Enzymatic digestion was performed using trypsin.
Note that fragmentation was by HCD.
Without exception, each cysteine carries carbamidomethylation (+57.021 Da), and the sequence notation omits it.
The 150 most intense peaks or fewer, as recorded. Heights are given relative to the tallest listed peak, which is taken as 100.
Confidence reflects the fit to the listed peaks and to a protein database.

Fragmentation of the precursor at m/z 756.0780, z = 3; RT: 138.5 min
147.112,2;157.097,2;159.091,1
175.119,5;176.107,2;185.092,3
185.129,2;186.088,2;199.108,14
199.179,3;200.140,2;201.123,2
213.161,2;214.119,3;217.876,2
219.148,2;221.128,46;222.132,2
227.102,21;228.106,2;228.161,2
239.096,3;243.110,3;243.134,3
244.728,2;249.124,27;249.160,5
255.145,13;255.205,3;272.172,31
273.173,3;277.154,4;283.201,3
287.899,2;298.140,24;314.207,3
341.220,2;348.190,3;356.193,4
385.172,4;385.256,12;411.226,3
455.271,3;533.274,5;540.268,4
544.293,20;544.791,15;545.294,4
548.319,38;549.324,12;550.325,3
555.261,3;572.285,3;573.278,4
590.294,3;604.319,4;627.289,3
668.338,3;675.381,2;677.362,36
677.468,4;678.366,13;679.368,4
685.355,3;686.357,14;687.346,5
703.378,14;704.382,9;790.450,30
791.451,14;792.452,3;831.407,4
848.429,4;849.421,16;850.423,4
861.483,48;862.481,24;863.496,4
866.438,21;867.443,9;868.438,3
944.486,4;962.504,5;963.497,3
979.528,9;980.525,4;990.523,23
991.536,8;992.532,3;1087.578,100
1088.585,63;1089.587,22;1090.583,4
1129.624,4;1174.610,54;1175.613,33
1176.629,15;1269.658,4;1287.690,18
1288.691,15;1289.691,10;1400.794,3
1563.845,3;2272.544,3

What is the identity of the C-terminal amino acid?
Arginine, symbol R.

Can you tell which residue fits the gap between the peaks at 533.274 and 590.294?
The two peaks differ by 57.020; this matches glycine (G), residue mass 57.021.

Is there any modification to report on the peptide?
No.

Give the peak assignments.
175.119	y1 +R
272.172	y2 +P
385.256	y3 +I
548.319	y4 +Y
677.362	y5 +E
790.450	y6 +L
861.483	y7 +A
990.523	y8 +E
1087.578	y9 +P
544.293	y9++
1174.610	y10 +S
1287.690	y11 +L
1563.845	y13 +YI
249.124	b2 +TF
348.190	b3 +V
533.274	b5 +NA
590.294	b6 +G
703.378	b7 +I
866.438	b8 +Y
979.528	b9 +I
255.145	y2-NH3
572.285	b6-H2O
686.357	b7-NH3
848.429	b8-H2O
849.421	b8-NH3
962.504	b9-NH3
221.128	a2
675.381	a7
157.097	internal-SP-CO
185.092	internal-SP
185.129	internal-AL
186.088	internal-NA
199.108	internal-PE-CO
201.123	internal-LS
214.119	internal-VN
227.102	internal-PE
243.110	internal-NAG
243.134	internal-LE
249.160	internal-IY-CO
277.154	internal-IY
298.140	internal-PEA
314.207	internal-ILS
356.193	internal-NAGI
385.172	internal-SPEA
411.226	internal-PEAL
540.268	internal-PEALE
222.132	a2 iso1
228.106	internal-PE iso1
273.173	y2 iso1
544.791	y9++ iso1
545.294	y9++ iso2
549.324	y4 iso1
550.325	y4 iso2
678.366	y5 iso1
679.368	y5 iso2
704.382	b7 iso1
791.451	y6 iso1
792.452	y6 iso2
850.423	b8-NH3 iso1
862.481	y7 iso1
867.443	b8 iso1
980.525	b9 iso1
1088.585	y9 iso1
1089.587	y9 iso2
1090.583	y9 iso3
1175.613	y10 iso1
1288.691	y11 iso1
1289.691	y11 iso2

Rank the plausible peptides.
TFVNAGIYILSPEALEYIPR (99%)

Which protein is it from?
Mannose-1-phosphate guanyltransferase (Bd1685, Q6MME9, Bdellovibrio bacteriovorus), residues 280 to 299.